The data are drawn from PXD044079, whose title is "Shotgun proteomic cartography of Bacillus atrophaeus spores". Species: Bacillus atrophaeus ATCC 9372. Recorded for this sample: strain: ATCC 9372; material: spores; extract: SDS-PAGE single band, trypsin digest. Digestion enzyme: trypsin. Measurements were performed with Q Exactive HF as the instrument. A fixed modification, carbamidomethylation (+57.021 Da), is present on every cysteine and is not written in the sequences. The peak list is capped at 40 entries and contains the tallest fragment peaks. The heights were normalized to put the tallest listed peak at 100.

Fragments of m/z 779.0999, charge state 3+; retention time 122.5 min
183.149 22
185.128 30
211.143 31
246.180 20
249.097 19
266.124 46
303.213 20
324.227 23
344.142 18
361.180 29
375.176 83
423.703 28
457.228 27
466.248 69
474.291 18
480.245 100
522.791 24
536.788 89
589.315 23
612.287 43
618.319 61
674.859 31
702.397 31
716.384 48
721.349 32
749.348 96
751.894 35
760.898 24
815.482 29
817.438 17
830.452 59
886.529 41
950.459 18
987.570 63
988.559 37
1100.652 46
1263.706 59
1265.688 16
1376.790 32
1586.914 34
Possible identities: {"HQAQFHPLLYLTALLDDIVK": "very strong"}
Formula: C110H171N27O29 | Matched intensity: 83% | Bonds covered: 14 of 19 | Protein: Rieske [2Fe-2S] oxygenase (BATR1942_02845, A0ABM5LUR7) | Protein positions: 178-197 | Observed mass: 2334.278 Da | Residues the ladder does not order: H1-Q2, A3-F5, D17-I18, V19-K20
Peak identities:
183.149	internal PL-28
185.128	internal AL
211.143	internal PL
246.180	y2
249.097	b2-17
266.124	b2
324.227	internal PLL
344.142	internal LDD
375.176	b6(2+)
423.703	b7(2+)
457.228	internal LLDD
474.291	y4
480.245	b8(2+)
536.788	b9(2+)
589.315	y5
612.287	b5
618.319	b10(2+)
674.859	b11(2+)
702.397	y6
716.384	b12-18(2+)
721.349	a6
749.348	b6
751.894	b13-18(2+)
760.898	b13(2+)
815.482	y7
817.438	b14(2+)
886.529	y8
987.570	y9
1100.652	y10
1263.706	y11
1376.790	y12
1586.914	y14